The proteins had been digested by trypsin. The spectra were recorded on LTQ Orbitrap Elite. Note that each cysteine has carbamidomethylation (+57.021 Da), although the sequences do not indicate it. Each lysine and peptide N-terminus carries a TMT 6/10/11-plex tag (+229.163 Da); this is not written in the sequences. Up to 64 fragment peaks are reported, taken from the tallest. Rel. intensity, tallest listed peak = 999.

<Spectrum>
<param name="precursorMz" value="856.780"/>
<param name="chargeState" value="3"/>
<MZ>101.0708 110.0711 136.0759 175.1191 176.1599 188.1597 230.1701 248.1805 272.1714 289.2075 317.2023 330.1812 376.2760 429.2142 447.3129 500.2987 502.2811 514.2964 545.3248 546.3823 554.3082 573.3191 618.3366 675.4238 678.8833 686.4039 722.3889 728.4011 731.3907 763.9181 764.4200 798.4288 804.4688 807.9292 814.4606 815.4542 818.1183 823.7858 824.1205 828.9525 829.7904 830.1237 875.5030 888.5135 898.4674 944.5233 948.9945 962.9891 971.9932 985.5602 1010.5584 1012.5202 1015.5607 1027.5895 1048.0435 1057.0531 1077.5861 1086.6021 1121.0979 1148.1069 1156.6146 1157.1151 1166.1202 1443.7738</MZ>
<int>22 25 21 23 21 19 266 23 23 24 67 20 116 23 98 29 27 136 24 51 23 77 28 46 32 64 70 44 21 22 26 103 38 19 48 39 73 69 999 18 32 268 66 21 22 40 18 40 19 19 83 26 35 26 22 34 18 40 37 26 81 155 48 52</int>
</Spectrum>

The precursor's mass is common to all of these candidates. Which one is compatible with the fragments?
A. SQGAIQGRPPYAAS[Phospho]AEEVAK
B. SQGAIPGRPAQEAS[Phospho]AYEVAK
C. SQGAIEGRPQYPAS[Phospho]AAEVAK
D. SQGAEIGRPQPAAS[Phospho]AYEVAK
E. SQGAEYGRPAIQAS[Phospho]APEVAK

A

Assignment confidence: 0.99
Identified fragments:
101.0708,Q immonium
136.0759,Y immonium
230.1701,cleaved tag
289.2075,a1
317.2023,b1
376.2760,y1
429.2142,internal PPYA
447.3129,y2
502.2811,b3
514.2964,b8^2
545.3248,a4
546.3823,y3
554.3082,b9-NH3^2
573.3191,b4
675.4238,y4
686.4039,b5
722.3889,y12-H3PO4^2
728.4011,b12^2
763.9181,b13^2
764.4200,b13^2 13C
798.4288,b14-H3PO4^2
804.4688,y5
814.4606,b6
824.1205,p-H3PO4^3
828.9525,y14-H3PO4^2
875.5030,y6
898.4674,b16-H3PO4^2
944.5233,y7-H3PO4
962.9891,b17-H3PO4^2
1010.5584,b8-NH3
1012.5202,b18-H3PO4^2
1015.5607,y8-H3PO4
1027.5895,b8
1048.0435,b19-H3PO4^2
1077.5861,y19-H3PO4^2
1086.6021,y9-H3PO4
1443.7738,y12-H3PO4